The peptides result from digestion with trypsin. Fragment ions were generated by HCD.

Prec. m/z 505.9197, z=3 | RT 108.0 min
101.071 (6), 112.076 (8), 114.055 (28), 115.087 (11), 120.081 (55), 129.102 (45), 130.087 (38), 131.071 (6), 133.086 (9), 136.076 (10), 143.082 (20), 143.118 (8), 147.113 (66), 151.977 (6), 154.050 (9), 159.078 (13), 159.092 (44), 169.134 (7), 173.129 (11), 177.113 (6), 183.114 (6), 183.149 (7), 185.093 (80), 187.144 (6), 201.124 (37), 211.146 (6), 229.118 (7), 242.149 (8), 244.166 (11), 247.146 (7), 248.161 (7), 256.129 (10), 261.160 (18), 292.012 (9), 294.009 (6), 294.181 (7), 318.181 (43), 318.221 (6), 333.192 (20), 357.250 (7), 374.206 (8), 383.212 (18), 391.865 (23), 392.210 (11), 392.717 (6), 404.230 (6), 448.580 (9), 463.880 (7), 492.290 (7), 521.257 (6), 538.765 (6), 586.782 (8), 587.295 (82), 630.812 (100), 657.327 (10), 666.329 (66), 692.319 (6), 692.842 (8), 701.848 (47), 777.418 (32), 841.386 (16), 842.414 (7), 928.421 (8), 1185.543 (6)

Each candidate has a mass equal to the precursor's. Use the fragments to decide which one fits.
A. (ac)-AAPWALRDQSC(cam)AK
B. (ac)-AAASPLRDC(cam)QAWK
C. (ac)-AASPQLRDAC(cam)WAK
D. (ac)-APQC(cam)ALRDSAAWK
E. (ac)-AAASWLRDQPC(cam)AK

B, sequence (ac)-AAASPLRDC(cam)QAWK. The b and y ion matches total 5 for A, 12 for B, 6 for C, 5 for D and 9 for E.

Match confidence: 99%
Peak annotations: 101.071 = immonium Q, 114.055 = b1, 115.087 = internal AA-CO, 129.102 = y1-H2O, 130.087 = y1-NH3, 143.082 = internal AA, 147.113 = y1, 159.078 = internal AS, 159.092 = immonium W, 183.149 = internal PL-CO, 185.093 = b2, 211.146 = internal PL, 256.129 = b3, 333.192 = y2, 404.230 = y3, 538.765 = y8++, 587.295 = y9++, 630.812 = y10++, 657.327 = y11-H2O++, 666.329 = y11++, 692.319 = y5, 692.842 = y12-H2O++, 701.848 = y12++